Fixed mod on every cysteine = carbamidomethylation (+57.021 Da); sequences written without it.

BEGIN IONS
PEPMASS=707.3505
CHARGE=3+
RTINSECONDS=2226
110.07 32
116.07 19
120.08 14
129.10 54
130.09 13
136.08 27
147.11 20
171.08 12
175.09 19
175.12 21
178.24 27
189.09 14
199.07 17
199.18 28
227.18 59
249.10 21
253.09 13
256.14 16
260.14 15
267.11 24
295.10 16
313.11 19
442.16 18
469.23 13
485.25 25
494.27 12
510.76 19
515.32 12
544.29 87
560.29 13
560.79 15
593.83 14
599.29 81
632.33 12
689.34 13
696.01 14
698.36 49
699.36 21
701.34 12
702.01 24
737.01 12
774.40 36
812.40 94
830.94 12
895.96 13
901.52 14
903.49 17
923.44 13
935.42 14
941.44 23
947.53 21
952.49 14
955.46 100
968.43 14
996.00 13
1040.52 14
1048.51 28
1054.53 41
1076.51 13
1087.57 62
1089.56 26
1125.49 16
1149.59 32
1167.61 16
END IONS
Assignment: ESNELHDKLVE[Methyl]NVNYFR (prob. 85%)
Modified residues: methylation on E11 | Formula: C93H142N26O31 | Backbone bonds with an ion: 12 of 16 | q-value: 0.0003 | Protein: 2-amino-3-ketobutyrate coenzyme A ligase (kbl, A0A2G9II59) | Protein positions: 291-307
Peak labels:
ion	m/z
imm H	110.07
imm F	120.08
imm Y	136.08
y1+	175.12
a2+	189.09
b2-H2O+	199.07
HD internal	253.09
b3-H2O+	313.11
b4-H2O+	442.16
y7-H2O++	469.23
y3+	485.25
LHDK internal	494.27
y4+	599.29
y5+	698.36
y12++	774.40
y6+	812.40
y13++	830.94
b8-H2O+	935.42
y15++	952.49
y7+	955.46
y16++	996.00
b9-H2O+	1048.51
y8+	1054.53
y9+	1167.61

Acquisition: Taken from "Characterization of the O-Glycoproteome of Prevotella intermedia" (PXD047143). The sample material stems from Prevotella intermedia ATCC 25611 = DSM 20706. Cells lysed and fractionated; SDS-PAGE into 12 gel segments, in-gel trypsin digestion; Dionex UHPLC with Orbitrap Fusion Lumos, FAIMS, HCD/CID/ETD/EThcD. Sample details: strain: ATCC 25611. The digesting enzyme was trypsin. Measurements were performed with Orbitrap Fusion Lumos as the instrument.